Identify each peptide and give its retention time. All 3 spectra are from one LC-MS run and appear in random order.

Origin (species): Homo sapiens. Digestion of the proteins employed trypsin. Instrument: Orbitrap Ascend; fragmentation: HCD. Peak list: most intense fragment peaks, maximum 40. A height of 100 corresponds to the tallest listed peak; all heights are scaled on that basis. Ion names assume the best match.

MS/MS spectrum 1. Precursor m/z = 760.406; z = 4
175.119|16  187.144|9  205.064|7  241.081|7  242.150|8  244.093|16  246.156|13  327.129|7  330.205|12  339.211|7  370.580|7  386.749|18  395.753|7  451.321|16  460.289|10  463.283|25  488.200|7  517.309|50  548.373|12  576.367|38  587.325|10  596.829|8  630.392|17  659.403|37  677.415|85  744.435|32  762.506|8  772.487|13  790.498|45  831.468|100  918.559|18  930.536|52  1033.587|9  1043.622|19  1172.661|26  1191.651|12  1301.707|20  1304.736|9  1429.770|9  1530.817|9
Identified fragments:
| m/z | ion |
|---|---|
| 175.119 | y1 +R |
| 246.156 | y2 +A |
| 460.289 | y4 +TI |
| 517.309 | y5 +G |
| 630.392 | y6 +L |
| 744.435 | y7 +N |
| 831.468 | y8 +S |
| 930.536 | y9 +V |
| 1043.622 | y10 +L |
| 1172.661 | y11 +E |
| 1301.707 | y12 +E |
| 1429.770 | y13 +Q |
| 1530.817 | y14 +T |
| 463.283 | b2 +[TMTpro]-GT |
| 576.367 | b3 +I |
| 677.415 | b4 +T |
| 790.498 | b5 +I |
| 918.559 | b6 +Q |
| 1033.587 | b7 +D |
| 1191.651 | b9 +TG |
| 1304.736 | b10 +I |
| 659.403 | b4-H2O |
| 772.487 | b5-H2O |
| 548.373 | a3 |
| 762.506 | a5 |
| 205.064 | internal GM[Oxidation] |
| 242.150 | internal IQ |
| 244.093 | internal QD |
| 488.200 | internal TQEE |
Proposed peptide: [TMTpro]-GTITIQDTGIGM[Oxidation]TQEELVSNLGTIAR, 99%
tR = 167.4 min

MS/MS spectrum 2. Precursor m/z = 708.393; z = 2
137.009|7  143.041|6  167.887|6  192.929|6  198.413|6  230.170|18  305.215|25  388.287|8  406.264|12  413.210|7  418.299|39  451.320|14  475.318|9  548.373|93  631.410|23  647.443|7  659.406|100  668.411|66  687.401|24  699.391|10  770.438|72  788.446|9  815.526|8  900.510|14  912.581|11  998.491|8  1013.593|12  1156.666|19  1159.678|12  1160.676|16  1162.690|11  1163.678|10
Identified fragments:
| m/z | ion |
|---|---|
| 451.320 | y1 +K[TMTpro] |
| 548.373 | y2 +P |
| 998.491 | y6 |
| 418.299 | b1 +[TMTpro]-L |
| 475.318 | b2 +G |
| 687.401 | b4 +PD |
| 631.410 | y3-H3PO4 |
| 900.510 | y6-H3PO4 |
| 770.438 | b5-H3PO4 |
| 659.406 | precursor-H3PO4²⁺ |
| 699.391 | precursor-H2O²⁺ |
| 305.215 | tag ion |
Proposed peptide: [TMTpro]-LGPDT[Phospho]PK[TMTpro], 99%
tR = 101.2 min

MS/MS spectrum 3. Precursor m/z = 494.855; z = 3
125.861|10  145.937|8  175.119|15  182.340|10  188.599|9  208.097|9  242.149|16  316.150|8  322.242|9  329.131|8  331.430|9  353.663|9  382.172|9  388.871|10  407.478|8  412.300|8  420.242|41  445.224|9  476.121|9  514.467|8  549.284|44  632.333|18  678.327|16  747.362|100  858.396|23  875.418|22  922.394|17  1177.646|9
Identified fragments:
| m/z | ion |
|---|---|
| 420.242 | b1 +[TMTpro]-D |
| 549.284 | b2 +E |
| 678.327 | b3 +E |
| 922.394 | b5 +ED |
| 316.150 | y3-H3PO4 |
Proposed peptide: [TMTpro]-DEEEDM[Oxidation]S[Phospho]LD, 99%
tR = 65.7 min